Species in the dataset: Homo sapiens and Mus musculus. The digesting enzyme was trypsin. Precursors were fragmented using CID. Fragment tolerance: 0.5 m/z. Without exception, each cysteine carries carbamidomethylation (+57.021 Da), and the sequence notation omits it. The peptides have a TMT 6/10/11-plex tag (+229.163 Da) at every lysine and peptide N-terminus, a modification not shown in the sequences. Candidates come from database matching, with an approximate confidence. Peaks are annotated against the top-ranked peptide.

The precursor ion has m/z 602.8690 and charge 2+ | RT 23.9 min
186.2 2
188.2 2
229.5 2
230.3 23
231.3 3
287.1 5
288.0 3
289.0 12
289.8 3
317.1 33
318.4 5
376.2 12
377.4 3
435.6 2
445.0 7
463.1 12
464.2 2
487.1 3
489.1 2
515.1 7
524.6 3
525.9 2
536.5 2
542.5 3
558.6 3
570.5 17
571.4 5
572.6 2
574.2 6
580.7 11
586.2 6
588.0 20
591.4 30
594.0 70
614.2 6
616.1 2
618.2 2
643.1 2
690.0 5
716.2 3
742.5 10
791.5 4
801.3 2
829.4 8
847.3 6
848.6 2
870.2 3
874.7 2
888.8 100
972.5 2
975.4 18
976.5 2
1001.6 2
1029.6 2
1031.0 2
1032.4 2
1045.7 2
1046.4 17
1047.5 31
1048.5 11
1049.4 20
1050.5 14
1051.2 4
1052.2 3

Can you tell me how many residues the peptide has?
7 residues in total.

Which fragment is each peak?
289.0 a1 | 317.1 b1 | 376.2 y1 | 463.1 y2 | 464.2 y2 isotope | 515.1 b3 | 574.2 y3-NH3 | 591.4 y3 | 594.0 prec-H2O 2+ | 614.2 b4 | 742.5 b5 | 791.5 y5 | 829.4 b6 | 888.8 y6

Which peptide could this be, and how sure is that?
SPTVQSK
Reliability: confident, 98%

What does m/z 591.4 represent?
The m/z 591.4 peak is y3, meaning the last 3 residues (QSK), charge 1+.

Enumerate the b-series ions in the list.
b1, b3, b4, b5 and b6.

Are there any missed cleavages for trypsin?
None.

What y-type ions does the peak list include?
y1, y2, y3, y5 and y6.